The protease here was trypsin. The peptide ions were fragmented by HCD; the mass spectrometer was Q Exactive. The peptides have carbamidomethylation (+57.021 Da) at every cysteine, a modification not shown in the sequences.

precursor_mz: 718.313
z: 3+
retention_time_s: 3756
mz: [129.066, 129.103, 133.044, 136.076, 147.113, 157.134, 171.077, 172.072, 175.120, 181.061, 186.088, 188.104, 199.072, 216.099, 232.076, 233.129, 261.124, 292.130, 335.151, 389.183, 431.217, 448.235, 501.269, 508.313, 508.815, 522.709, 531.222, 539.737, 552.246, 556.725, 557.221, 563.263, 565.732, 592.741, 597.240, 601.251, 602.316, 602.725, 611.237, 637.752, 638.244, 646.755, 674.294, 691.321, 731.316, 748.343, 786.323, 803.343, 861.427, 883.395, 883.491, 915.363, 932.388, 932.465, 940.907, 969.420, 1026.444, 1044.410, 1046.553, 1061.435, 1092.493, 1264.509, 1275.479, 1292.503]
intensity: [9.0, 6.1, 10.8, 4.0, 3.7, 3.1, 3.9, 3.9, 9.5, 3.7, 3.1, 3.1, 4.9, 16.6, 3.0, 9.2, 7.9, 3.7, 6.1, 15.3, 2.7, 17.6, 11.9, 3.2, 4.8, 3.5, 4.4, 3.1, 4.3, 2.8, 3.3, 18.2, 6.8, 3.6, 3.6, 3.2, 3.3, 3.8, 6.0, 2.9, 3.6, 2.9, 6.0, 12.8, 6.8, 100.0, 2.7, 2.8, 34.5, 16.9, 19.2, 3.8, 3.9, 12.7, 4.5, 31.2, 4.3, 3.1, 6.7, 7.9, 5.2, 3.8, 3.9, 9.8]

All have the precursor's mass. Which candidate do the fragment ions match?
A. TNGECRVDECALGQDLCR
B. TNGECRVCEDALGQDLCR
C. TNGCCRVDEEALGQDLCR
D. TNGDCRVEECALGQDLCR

Answer: D, TNGDCRVEECALGQDLCR. For the b and y ions, the match counts are 20 for A, 16 for B, 16 for C and 22 for D.

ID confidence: 0.99
Ions assigned:
| m/z | ion |
|---|---|
| 133.04 | immonium C(cam) |
| 172.07 | int(NG) |
| 175.12 | y1 |
| 186.09 | int(GQ) |
| 188.10 | a2 |
| 199.07 | b2-NH3 |
| 216.10 | b2 |
| 232.08 | int(CA) |
| 335.15 | y2 |
| 431.22 | y7++ |
| 448.24 | y3 |
| 522.71 | b9-NH3++ |
| 531.22 | b9++ |
| 563.26 | y4 |
| 602.73 | b10-NH3++ |
| 611.24 | b10++ |
| 637.75 | b11-H2O++ |
| 638.24 | b11-NH3++ |
| 646.76 | b11++ |
| 674.29 | y5-NH3 |
| 691.32 | y5 |
| 731.32 | y6-NH3 |
| 748.34 | y6 |
| 786.32 | b7-NH3 |
| 803.34 | b7 |
| 861.43 | y7 |
| 883.40 | y14++ |
| 915.36 | b8-NH3 |
| 932.39 | b8 |
| 932.47 | y8 |
| 940.91 | y15++ |
| 969.42 | y16++ |
| 1026.44 | y17++ |
| 1044.41 | b9-NH3 |
| 1061.44 | b9 |
| 1092.49 | y9 |
| 1264.51 | a11 |
| 1275.48 | b11-NH3 |
| 1292.50 | b11 |